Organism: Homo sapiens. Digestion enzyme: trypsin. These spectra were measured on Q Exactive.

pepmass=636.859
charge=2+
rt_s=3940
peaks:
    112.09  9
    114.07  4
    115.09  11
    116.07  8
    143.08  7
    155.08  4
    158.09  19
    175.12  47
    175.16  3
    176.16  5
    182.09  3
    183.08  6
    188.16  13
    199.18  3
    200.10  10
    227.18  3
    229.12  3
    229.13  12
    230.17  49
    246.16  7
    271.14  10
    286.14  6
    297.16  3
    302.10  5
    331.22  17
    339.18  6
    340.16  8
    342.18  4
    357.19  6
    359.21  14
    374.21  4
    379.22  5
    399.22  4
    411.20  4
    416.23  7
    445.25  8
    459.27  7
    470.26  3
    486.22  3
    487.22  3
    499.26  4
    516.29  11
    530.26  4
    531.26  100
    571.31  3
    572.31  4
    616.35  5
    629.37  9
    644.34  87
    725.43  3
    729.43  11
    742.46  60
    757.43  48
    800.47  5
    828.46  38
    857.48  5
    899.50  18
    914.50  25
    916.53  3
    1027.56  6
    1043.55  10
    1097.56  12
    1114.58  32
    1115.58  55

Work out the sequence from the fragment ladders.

Charge 2+ and m/z 636.859 put the neutral mass of the precursor at 1271.703 Da.

Beginning at water plus a proton (19.018), read the y ions from the C-terminus:
y1 175.12: +156.10 = R
y2 246.16: +71.04 = A
y3 374.21: +128.05 = Q
y4 445.25: +71.04 = A
y5 516.29: +71.04 = A
y6 629.37: +113.08 = L/I
y7 742.46: +113.09 = L/I
y8 857.48: +115.02 = D
y9 914.50: +57.02 = G
Whole peptide (MH+) minus the last y ion: 358.21 = E with the terminal +229.16

b ions in order from the N-terminus, measured from a proton (1.007):
b1 359.21: +358.20 = E with the terminal +229.16
b2 416.23: +57.02 = G
b3 531.26: +115.03 = D
b4 644.34: +113.08 = L/I
b5 757.43: +113.09 = L/I
b6 828.46: +71.03 = A
b7 899.50: +71.04 = A
b8 1027.56: +128.06 = Q
From the final b ion to the whole peptide (MH+ minus water): 227.14 = a gap that fits A + R, or L/I + N, or Q + V (order open)

The matched peptide reads [TMT6plex]-EGDLIAAQAR and has a calculated mass of 1271.704 Da. Note that the steps do not separate L from I.

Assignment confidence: 0.99
Peak assignments:
mz,ion
175.12,y1 +R
246.16,y2 +A
374.21,y3 +Q
445.25,y4 +A
516.29,y5 +A
629.37,y6 +I
742.46,y7 +L
857.48,y8 +D
914.50,y9 +G
359.21,b1 +[TMT6plex]-E
416.23,b2 +G
531.26,b3 +D
644.34,b4 +L
757.43,b5 +I
828.46,b6 +A
899.50,b7 +A
1027.56,b8 +Q
158.09,y1-NH3
229.13,y2-NH3
357.19,y3-NH3
499.26,y5-NH3
725.43,y7-NH3
331.22,a1
616.35,a4
729.43,a5
800.47,a6
115.09,int(AA-CO)
143.08,int(AA)
199.18,int(LI-CO)
200.10,int(AQ)
227.18,int(LI)
229.12,int(DL)
271.14,int(AAQ)
286.14,int(GDL)
342.18,int(AAQA)
399.22,int(GDLI)
112.09,imm. R-NH3
230.17,whole tag